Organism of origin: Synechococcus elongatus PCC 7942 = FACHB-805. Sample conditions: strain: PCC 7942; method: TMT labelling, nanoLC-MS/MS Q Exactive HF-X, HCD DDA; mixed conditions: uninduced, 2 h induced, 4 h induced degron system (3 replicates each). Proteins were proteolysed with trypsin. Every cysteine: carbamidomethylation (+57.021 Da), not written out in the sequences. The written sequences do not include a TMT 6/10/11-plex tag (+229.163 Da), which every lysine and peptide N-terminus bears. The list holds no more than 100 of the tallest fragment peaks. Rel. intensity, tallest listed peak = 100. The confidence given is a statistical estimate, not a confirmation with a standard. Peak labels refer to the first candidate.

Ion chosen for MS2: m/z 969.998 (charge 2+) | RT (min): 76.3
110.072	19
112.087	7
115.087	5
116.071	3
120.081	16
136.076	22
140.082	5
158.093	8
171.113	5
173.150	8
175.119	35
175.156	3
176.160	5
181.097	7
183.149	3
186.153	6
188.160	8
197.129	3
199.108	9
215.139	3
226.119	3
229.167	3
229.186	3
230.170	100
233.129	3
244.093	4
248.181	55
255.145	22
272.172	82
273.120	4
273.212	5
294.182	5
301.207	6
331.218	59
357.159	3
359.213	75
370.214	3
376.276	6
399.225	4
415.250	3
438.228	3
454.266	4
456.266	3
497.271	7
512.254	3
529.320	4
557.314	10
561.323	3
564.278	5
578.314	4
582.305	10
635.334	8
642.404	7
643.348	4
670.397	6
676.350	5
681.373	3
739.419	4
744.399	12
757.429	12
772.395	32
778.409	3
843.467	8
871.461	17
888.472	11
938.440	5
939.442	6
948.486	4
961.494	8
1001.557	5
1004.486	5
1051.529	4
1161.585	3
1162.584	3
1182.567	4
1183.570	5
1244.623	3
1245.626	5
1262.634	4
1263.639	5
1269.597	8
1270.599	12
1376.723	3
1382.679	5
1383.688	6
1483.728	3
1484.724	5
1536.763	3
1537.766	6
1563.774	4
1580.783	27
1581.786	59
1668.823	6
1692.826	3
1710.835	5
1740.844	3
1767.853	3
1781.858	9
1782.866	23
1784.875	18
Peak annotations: y_1 175.119; y_2 272.172; y_4 564.278; y_6 778.409; y_7 938.440; y_8 1051.529; y_9 1182.567; y_10 1269.597; y_11 1382.679; y_12 1483.728; y_13 1580.783; b_1 359.213; b_2 456.266; b_3 557.314; b_4 670.397; b_5 757.429; b_6 888.472; b_7 1001.557; b_8 1161.585; b_9 1262.634; y_1-NH3 158.093; y_2-NH3 255.145; b_5-H2O 739.419; b_9-H2O 1244.623; a_1 331.218; a_3 529.320; a_4 642.404; PT-CO internal 171.113; PT-H2O internal 181.097; TL-H2O internal 197.129; PT internal 199.108; TL internal 215.139; PTLS internal 399.225; PTLSMI internal 643.348; Imm-R-NH3 112.087; Imm-Y 136.076; cleaved tag 230.170; y_7 iso1 939.442; b_8 iso1 1162.584; y_9 iso1 1183.570; b_9 iso1 1263.639; y_11 iso1 1383.688; y_12 iso1 1484.724
Putative IDs:
- EPTLSMICTIYEPR (confident, 99%)
Modifications: only the fixed ones | Monoisotopic mass: 1937.9794 Da | Intensity explained: 56% | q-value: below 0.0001 | Observed mass: 1937.981 Da